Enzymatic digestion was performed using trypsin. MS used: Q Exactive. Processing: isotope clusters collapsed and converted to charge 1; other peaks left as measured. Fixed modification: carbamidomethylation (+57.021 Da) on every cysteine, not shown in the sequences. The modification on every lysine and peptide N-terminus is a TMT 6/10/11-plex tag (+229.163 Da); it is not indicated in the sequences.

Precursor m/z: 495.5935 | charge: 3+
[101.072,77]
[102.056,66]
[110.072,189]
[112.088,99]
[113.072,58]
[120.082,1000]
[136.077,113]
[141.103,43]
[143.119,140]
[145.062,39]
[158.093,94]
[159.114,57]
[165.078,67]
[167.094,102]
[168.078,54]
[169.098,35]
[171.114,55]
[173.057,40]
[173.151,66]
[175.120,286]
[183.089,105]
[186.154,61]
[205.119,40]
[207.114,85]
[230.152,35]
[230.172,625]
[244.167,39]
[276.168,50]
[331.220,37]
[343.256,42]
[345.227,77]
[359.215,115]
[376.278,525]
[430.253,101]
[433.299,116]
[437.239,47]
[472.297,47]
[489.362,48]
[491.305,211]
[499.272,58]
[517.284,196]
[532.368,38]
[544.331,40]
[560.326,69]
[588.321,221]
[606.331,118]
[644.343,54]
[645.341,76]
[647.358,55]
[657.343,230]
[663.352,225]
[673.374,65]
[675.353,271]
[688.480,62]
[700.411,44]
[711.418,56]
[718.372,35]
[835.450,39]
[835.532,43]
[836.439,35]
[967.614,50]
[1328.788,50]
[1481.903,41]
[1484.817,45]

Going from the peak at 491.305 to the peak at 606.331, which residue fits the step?
Observed 115.026, residue mass 115.027, matched to aspartate (D).

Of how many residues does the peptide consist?
It contains 10 residues.

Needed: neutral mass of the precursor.
It is 1483.759 Da, since (m/z − 1.00728) × 3 gives that value.

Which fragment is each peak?
y1 +K: 376.278
y2 +D: 491.305
y3 +D: 606.331
y4 +G: 663.352
b1 +E: 359.215
b2 +A: 430.253
b3 +S: 517.284
b4 +A: 588.321
b5 +S: 675.353
y4-H2O: 645.341
b3-H2O: 499.272
b5-H2O: 657.343
a1: 331.220
a4: 560.326
a5: 647.358
int GD-CO: 145.062
int GD: 173.057
imm(E): 102.056
imm(F): 120.082
intact tag: 230.172

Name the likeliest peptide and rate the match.
EASASFGDDK
Confidence in the match: firm

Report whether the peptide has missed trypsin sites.
No, none.

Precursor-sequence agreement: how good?
Error +1.8 ppm vs. calculated m/z 495.5926.

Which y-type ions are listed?
y1, y2, y3 and y4.